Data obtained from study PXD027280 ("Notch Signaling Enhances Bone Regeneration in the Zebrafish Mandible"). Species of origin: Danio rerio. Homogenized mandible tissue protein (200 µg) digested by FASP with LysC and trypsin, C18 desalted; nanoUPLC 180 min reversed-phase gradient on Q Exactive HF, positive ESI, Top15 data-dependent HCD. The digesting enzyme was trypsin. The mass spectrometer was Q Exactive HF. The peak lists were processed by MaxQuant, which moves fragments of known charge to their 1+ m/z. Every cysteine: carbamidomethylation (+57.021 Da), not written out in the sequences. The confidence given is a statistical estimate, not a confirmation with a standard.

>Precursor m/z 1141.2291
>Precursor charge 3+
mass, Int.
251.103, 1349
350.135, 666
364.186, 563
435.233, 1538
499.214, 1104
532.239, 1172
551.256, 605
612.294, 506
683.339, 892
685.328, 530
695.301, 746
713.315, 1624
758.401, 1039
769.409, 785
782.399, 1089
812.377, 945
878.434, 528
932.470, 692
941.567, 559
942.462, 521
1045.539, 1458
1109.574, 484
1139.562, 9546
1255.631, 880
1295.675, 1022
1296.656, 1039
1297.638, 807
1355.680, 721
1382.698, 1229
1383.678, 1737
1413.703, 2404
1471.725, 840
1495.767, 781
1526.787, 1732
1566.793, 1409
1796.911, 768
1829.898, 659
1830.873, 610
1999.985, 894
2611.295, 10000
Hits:
* SYIEGYVPSQADIAVFDALSGVPSADLCHALR | probable, 90%
Modified residues: only the fixed ones
Theoretical neutral mass: 3420.6660 Da
Intensity explained: 45%
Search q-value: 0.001
Protein: Elongation factor 1-beta (eef1b2, Q7ZV16)
Taxon: Danio rerio
Precursor neutral mass: 3420.665 Da
Order taken from the database: S1-Y2, E4-Y6, P8-D17, G21-V22, P23-D26, L27-R32
What each peak is: y10 = 1139.56 | b6 = 713.32 | y15 = 1566.79 | b2 = 251.10 | y13 = 1382.70 | b5-H2O = 532.24 | int. PSQAD = 499.21 | y25-H2O++ = 1296.66 | y12 = 1295.68 | b7 = 812.38 | y13-NH3++ = 683.34 | y6 = 769.41 | y14 = 1495.77 | b6-H2O = 695.30 | int. EGY = 350.14 | b3 = 364.19 | int. PSQADI = 612.29